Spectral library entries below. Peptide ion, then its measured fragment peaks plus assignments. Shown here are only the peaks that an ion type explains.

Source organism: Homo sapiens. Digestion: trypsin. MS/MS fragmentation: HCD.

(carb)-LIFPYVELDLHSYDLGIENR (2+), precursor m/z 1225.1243
120.081	13	immonium F
129.102	22	a(1)
136.076	6	immonium Y
157.097	50	b(1)
233.128	24	int(PY-28)
242.186	14	a(2)
261.124	44	int(PY)
270.181	100	b(2)
272.135	11	y(2)-17
289.162	29	y(2)
360.190	26	int(PYV)
408.191	11	int(FPY)
417.249	25	b(3)
489.235	29	int(PYVE)
507.261	6	int(FPYV)
514.305	9	b(4)
588.312	14	y(5)
701.395	78	y(6)
717.344	28	int(PYVELD)
816.425	15	y(7)
886.952	10	y(15)^2+
887.453	14	y(15)^2+ 13C
979.485	13	y(8)
1017.009	13	y(17)^2+
1017.514	19	y(17)^2+ 13C
1066.515	46	y(9)
1203.576	43	y(10)
1316.663	50	y(11)
1431.688	25	y(12)
1544.769	29	y(13)
1673.811	24	y(14)
1935.957	11	y(16)
Confidence: confident

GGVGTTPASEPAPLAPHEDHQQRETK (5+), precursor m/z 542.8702
102.055	24	immonium E
110.071	16	immonium H
115.051	4	b(2)
129.102	10	y(1)-18
141.102	65	int(PA-28)
147.113	4	y(1)
157.097	7	int(GV)
169.097	56	int(PA)
183.149	38	int(PL-28)
189.087	10	int(SE-28)
199.072	13	int(SE-18)
211.144	26	int(PL)
214.120	14	b(3)
217.082	11	int(SE)
235.120	10	int(PH)
248.160	8	y(2)
270.145	8	int(TPA)
282.181	25	int(APL)
357.176	4	int(GTTP)
385.171	16	int(PASE)
436.542	8	y(10)^3+
450.273	7	int(PAPLA)
455.225	20	b(6)-18
463.745	13	y(7)^2+
468.890	11	y(11)^3+
473.233	8	b(6)
479.186	9	int(PHED)
492.573	9	y(12)^3+
539.274	4	p-18^5+
553.265	9	int(PASEPA)
562.617	87	y(14)^3+
562.950	100	y(14)^3+ 13C
586.292	10	y(15)^3+
618.647	17	y(16)^3+
623.310	5	b(8)-18
654.307	28	y(10)^2+
693.826	9	y(11)-18^2+
702.834	95	y(11)^2+
710.340	8	b(9)-18
729.845	4	y(12)-17^2+
738.353	57	y(12)^2+
789.413	4	y(6)
794.900	21	y(13)^2+
795.397	25	y(13)^2+ 13C
839.380	8	b(10)-18
843.422	98	y(14)^2+
878.945	15	y(15)^2+
926.481	17	y(7)
927.478	20	y(16)^2+
Confidence: confident